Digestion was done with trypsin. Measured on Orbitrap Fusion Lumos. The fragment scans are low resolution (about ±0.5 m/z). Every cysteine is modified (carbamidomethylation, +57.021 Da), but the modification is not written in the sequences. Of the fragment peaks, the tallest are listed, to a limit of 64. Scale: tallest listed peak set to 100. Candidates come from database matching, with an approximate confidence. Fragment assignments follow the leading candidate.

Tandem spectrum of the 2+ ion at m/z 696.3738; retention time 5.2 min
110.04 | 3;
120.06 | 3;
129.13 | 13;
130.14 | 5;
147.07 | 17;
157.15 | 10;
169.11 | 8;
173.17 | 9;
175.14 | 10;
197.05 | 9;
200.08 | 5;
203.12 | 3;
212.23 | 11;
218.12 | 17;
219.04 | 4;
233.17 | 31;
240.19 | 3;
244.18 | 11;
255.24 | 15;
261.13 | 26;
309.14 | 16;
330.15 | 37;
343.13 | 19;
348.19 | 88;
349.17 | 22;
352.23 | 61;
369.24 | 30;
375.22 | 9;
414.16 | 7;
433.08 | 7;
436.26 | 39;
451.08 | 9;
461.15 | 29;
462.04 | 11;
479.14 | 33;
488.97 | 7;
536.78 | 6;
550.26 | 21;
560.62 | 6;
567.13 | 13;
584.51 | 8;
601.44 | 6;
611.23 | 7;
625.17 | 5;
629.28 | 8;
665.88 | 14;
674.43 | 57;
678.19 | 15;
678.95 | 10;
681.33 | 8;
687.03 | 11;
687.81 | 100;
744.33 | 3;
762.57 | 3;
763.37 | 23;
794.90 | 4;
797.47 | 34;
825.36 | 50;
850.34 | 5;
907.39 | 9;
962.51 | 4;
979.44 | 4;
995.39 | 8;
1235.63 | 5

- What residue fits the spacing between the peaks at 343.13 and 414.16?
  With a residue mass of 71.04, alanine (A) matches the gap of 71.03.

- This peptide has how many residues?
  Length: 14 residues.

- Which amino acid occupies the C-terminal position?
  R (arginine).

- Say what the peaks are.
  175.14 → y1 +R
369.24 → y3 +PP
763.37 → y7
850.34 → y8 +S
907.39 → y9 +G
1235.63 → y13
343.13 → b3 +RGE
414.16 → b4 +A
629.28 → b7 +AGS
825.36 → b9 +PV
157.15 → y1-H2O
550.26 → y5-NH3
197.05 → b2-NH3
611.23 → b7-H2O
129.13 → a1
687.81 → precursor-H2O^2

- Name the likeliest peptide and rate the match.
  1. RGEAAGSPVPTPPR | 0.99

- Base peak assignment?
  What appears at m/z 687.81 is precursor-H2O^2, namely the whole peptide after loss of water.

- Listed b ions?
  b3, b4, b7 and b9.

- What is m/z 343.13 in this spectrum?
  It is b3 at m/z 343.13: the first 3 residues (RGE), charge 1+.

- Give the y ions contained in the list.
  y1, y3, y7, y8, y9 and y13.